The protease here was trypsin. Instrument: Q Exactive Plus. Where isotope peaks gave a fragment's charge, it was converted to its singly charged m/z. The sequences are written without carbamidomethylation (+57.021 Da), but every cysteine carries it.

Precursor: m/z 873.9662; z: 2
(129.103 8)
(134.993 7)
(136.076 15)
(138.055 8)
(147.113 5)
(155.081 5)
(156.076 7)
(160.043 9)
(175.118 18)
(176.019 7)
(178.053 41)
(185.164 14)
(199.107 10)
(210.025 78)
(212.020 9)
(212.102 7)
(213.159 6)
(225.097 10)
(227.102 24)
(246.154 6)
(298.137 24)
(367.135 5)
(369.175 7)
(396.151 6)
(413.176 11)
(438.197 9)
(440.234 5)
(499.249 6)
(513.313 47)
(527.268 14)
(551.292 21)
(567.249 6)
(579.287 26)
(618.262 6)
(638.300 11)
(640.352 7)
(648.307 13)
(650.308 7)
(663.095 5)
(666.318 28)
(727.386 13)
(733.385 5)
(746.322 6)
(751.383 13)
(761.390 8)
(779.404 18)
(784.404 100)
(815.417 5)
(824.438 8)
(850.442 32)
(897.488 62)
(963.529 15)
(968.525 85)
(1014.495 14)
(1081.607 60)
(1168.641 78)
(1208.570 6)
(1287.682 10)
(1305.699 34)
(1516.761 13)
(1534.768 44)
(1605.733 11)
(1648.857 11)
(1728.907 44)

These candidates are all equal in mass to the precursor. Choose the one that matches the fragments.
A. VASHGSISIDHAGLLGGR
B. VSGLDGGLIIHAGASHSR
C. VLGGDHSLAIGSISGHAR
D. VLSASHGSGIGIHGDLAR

Answer C: VLGGDHSLAIGSISGHAR.

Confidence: 0.99
Ion assignments:
* 175.118 = y1+
* 246.154 = y2+
* 440.234 = y4+
* 527.268 = y5+
* 640.352 = y6+
* 727.386 = y7+
* 784.404 = y8+
* 897.488 = y9+
* 968.525 = y10+
* 1081.607 = y11+
* 1168.641 = y12+
* 1305.699 = y13+
* 1534.768 = y16+
* 824.438 = y17++
* 213.159 = b2+
* 579.287 = b6+
* 666.318 = b7+
* 779.404 = b8+
* 850.442 = b9+
* 963.529 = b10+
* 751.383 = b16++
* 1287.682 = y13-H2O+
* 1516.761 = y16-H2O+
* 815.417 = y17-H2O++
* 648.307 = b7-H2O+
* 761.390 = b8-H2O+
* 185.164 = a2+
* 551.292 = a6+
* 225.097 = HS internal
* 367.135 = GGDH internal